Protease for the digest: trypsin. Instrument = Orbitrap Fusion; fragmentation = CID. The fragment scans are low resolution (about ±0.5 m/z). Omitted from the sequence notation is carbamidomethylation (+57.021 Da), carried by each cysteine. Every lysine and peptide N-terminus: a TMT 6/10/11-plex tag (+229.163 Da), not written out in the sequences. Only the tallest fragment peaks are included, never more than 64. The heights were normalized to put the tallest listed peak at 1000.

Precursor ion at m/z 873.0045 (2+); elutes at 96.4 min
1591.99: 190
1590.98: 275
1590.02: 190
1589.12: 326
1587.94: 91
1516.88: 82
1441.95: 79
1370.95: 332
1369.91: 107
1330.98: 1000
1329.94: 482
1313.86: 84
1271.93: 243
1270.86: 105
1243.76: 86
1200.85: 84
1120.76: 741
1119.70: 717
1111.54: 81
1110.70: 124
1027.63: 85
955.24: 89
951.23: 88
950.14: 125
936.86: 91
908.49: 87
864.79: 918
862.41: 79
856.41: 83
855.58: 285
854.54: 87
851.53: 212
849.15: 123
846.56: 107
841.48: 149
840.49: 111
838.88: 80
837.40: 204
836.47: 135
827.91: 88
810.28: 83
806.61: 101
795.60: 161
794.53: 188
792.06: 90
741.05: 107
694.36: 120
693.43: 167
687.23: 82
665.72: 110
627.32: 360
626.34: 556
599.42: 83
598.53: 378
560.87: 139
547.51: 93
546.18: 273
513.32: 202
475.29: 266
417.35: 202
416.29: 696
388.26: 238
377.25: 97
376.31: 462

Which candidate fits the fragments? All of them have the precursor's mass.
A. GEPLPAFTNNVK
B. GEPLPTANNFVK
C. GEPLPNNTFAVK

It's C: GEPLPNNTFAVK.

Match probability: 0.99
Peaks accounted for: 376.31 [y1 +K]; 475.29 [y2 +V]; 693.43 [y4 +FA]; 794.53 [y5 +T]; 908.49 [y6 +N]; 1119.70 [y8 +PN]; 1329.94 [y10 +PL]; 665.72 [y10++]; 416.29 [b2 +GE]; 513.32 [b3 +P]; 626.34 [b4 +L]; 837.40 [b6 +PN]; 1369.91 [b11]; 1441.95 [y11-NH3]; 388.26 [a2]; 377.25 [y1 13C]; 417.35 [b2 13C]